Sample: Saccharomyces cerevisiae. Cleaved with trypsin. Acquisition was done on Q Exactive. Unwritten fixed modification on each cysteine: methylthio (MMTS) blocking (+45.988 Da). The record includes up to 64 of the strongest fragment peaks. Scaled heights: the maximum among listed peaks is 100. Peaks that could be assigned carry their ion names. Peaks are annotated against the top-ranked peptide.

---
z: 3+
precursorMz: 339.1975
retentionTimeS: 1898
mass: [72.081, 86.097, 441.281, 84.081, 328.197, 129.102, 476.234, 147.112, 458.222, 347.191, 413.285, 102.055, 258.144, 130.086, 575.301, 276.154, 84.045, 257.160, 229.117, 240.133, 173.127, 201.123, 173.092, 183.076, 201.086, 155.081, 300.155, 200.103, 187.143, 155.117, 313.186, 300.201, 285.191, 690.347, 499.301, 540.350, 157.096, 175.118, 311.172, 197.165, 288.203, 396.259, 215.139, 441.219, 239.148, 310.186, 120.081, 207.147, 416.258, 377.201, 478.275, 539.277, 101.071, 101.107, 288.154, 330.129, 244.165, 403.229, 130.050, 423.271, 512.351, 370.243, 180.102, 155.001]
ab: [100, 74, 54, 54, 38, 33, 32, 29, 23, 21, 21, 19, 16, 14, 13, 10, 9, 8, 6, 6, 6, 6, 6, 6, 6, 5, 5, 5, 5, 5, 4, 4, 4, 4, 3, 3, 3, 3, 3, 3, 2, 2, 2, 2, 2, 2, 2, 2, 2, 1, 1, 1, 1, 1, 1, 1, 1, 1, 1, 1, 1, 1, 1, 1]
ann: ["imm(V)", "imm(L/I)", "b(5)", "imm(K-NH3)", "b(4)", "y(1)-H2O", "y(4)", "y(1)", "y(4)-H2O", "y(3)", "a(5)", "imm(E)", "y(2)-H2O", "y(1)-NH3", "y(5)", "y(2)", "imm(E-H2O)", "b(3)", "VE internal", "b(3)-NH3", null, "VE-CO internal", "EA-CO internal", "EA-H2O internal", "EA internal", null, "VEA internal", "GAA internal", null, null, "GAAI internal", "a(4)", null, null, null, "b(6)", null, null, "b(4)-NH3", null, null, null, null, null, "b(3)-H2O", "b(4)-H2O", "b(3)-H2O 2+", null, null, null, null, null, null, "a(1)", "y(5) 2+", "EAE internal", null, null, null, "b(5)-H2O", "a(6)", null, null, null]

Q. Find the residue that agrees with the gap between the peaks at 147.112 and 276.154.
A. Observed difference: 129.042. Matching residue: glutamate (E). Residue mass: 129.043.

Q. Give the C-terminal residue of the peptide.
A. K, that is, lysine.

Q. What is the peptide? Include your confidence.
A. KGAAIVEAEK
Probability: 99%

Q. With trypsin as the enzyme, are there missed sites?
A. 1 missed: after K1.